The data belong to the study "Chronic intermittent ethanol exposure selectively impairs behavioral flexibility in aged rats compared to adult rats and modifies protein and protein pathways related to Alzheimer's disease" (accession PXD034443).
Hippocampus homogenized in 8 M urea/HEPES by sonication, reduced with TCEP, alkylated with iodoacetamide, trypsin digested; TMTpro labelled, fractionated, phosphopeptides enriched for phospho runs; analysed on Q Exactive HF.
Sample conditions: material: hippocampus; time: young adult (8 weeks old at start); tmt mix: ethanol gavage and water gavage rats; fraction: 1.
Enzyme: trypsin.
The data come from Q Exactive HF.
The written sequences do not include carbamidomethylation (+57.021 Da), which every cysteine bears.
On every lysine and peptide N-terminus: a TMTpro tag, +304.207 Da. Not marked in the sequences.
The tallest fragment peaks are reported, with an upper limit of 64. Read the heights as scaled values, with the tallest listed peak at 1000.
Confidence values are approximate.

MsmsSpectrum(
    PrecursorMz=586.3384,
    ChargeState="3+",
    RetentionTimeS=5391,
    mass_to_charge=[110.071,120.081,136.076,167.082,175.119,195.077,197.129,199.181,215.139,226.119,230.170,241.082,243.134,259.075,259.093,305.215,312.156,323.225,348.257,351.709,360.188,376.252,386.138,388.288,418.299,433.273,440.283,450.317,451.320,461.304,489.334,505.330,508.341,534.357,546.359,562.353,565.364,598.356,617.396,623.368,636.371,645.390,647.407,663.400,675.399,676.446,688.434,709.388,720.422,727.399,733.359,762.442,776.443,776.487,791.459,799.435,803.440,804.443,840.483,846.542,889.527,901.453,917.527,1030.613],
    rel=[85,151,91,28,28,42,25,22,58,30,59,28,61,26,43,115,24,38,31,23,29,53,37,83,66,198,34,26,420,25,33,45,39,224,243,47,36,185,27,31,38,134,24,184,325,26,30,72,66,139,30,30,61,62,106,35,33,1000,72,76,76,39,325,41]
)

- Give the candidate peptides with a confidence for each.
    QLEEILEM(+15.99)K (99%)

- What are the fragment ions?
  451.320,y1
598.356,y2
727.399,y3
840.483,y4
433.273,b1
546.359,b2
675.399,b3
804.443,b4
917.527,b5
1030.613,b6
534.357,y2-CH4SO
663.400,y3-CH4SO
709.388,y3-H2O
776.487,y4-CH4SO
647.407,a3
776.443,a4
889.527,a5
215.139,internal LE-CO
241.082,internal EE-H2O
243.134,internal LE
259.093,internal EE
305.215,cleaved tag